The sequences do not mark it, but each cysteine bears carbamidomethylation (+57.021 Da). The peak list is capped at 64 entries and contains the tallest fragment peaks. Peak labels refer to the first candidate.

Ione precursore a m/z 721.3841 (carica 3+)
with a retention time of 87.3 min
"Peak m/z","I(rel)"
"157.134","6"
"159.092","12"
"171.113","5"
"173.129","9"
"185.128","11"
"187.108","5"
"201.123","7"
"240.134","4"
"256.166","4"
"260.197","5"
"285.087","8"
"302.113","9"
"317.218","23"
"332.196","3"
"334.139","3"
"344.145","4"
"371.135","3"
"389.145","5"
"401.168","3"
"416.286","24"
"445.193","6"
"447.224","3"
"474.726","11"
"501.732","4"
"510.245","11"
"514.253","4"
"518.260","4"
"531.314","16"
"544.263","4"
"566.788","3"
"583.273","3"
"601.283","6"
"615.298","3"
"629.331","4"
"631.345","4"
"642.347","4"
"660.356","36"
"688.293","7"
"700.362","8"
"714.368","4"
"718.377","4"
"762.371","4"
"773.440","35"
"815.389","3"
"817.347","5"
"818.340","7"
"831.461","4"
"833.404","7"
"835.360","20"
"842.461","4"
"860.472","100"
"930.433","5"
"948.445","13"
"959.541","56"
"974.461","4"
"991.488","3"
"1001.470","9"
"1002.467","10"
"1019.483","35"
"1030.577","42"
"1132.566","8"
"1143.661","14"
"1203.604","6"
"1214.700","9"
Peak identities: 260.197 [y2+]; 317.218 [y3+]; 416.286 [y4+]; 531.314 [y5+]; 660.356 [y6+]; 773.440 [y7+]; 860.472 [y8+]; 959.541 [y9+]; 1030.577 [y10+]; 1143.661 [y11+]; 1214.700 [y12+]; 302.113 [b2+]; 389.145 [b3+]; 688.293 [b6+]; 835.360 [b7+]; 948.445 [b8+]; 1019.483 [b9+]; 1132.566 [b10+]; 1203.604 [b11+]; 642.347 [y6-H2O+]; 842.461 [y8-H2O+]; 371.135 [b3-H2O+]; 817.347 [b7-H2O+]; 930.433 [b8-H2O+]; 1001.470 [b9-H2O+]; 991.488 [a9+]; 157.134 [internal LA-CO]; 171.113 [internal LG]; 173.129 [internal SL-CO]; 185.128 [internal LA]; 187.108 [internal VS]; 201.123 [internal SL]; 256.166 [internal ALA]; 332.196 [internal FLA]; 334.139 [internal GEF]; 344.145 [internal EDV]; 401.168 [internal EDVG]; 445.193 [internal SLED]; 447.224 [internal LGEF]; 159.092 [immonium W]; 1002.467 [b9-H2O+ isotope]
Match: WDSLGEFLALAVSLEDVGIK (99%)
Mods: none; Chemical formula: C100H156N22O31; Error: -0.1 ppm; Intensity explained: 83%

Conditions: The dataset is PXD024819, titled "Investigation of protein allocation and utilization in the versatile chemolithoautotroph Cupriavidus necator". Sample origin: Cupriavidus necator H16. Experimental condition: strain: H16 (DSM 428); genome: GCA_000009285.2; material: whole cells; setting: chemostat steady state; medium: minimal medium, ammonium limitation (fructose carbon source); dilution rate: 0.20 per hour. Digestion of the proteins employed trypsin. Setup: Q Exactive HF, HCD.